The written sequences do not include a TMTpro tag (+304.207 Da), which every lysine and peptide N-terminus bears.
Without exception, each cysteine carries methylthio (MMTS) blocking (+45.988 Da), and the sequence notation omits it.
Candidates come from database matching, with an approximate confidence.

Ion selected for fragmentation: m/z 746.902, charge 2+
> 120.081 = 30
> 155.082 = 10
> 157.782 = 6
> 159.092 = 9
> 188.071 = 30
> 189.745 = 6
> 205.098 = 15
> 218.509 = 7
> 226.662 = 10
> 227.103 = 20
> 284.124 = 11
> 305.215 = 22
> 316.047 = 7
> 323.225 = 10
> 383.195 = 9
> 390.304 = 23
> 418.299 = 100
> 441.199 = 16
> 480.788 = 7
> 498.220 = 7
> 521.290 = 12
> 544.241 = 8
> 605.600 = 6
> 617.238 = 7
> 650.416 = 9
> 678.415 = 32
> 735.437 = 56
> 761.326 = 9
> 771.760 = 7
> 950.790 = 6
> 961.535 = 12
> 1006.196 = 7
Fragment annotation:
- 205.10: y(1)
- 418.30: b(1)
- 678.42: b(3)
- 735.44: b(4)
- 961.54: b(6)
- 390.30: a(1)
- 650.42: a(3)
- 155.08: int(GP)
- 227.10: int(PE)
- 284.12: int(GPE)
- 383.20: int(GPEV)
- 441.20: int(PEVD)
- 544.24: int(PYGPE)
- 159.09: immonium W
- 305.22: intact tag
Peptide call: LPYGPEVDIW (prob. 99%)
Modified residues: only the fixed ones
Bonds covered: 5 of 9
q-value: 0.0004
Protein: Serine/threonine-protein kinase PAK 4 (PAK4, O96013)
Position in protein: 490-499
Observed mass: 1491.789 Da
Peptide ends: one end was not made by the enzyme
Residues the ladder does not order: P2-Y3, P5-E6, V7-I9

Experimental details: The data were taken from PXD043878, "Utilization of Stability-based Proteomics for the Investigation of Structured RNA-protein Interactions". The material is from Homo sapiens. Sample details: strain: LNCaP; material: nuclear lysate. enzyme=trypsin. The mass spectrometer used was Orbitrap Exploris 480, with HCD as the fragmentation method.